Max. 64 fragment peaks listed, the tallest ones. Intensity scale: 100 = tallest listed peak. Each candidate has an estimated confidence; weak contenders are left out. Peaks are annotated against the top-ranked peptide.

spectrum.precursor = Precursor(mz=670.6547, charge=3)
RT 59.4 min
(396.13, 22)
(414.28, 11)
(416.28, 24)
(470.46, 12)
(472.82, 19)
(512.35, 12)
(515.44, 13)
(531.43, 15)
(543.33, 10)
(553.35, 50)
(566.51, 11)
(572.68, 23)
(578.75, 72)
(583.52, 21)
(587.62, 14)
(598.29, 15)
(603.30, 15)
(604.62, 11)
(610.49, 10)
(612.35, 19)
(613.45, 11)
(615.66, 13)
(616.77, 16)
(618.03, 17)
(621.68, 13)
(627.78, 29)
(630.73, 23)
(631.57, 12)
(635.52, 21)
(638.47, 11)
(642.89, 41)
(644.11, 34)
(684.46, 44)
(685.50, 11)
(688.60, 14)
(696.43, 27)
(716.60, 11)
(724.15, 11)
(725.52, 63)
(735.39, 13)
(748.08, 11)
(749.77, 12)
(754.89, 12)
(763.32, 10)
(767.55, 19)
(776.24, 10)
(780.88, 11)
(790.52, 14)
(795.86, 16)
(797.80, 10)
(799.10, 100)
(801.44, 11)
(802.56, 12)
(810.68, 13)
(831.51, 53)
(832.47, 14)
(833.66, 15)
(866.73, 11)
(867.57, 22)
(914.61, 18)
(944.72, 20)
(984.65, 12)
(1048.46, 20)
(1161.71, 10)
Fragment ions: 416.28 y3+ +QLR | 553.35 y4+ +H | 684.46 y5+ +M | 831.51 y6+ +F | 944.72 y7+ +I | 725.52 y12++ | 799.10 y13++ +F | 867.57 y14++ +H | 578.75 y14+++ | 414.28 b3+ +EFH | 543.33 b4-H2O+ | 1048.46 b9-H2O+ | 685.50 y5+ M+1 | 832.47 y6+ M+1
Peptide call: EFHFTSSTEIFMHQLR (very high)
Mods: none | Chemical formula: C91H132N24O26S | Precursor mass error: -2.1 ppm | Cleavages seen: 8 of 15 | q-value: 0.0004 | Order not fixed by the main ion series: E1-F2, T5-E9, Q14-R16

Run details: The study covers Mus musculus and Rattus norvegicus. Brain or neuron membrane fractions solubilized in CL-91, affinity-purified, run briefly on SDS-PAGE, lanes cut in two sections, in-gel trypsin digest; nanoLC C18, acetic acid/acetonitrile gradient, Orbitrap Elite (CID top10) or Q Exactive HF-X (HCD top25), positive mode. Conditions of this sample: material: brain membrane fraction; genotype: NRX3 knockout; treatment: affinity purification with anti-NRX3; method: Orbitrap Elite, CID top10. The peptides result from digestion with trypsin. The technique used to fragment the peptides was CID. Low-resolution MS/MS; allow 0.5 m/z on fragment masses.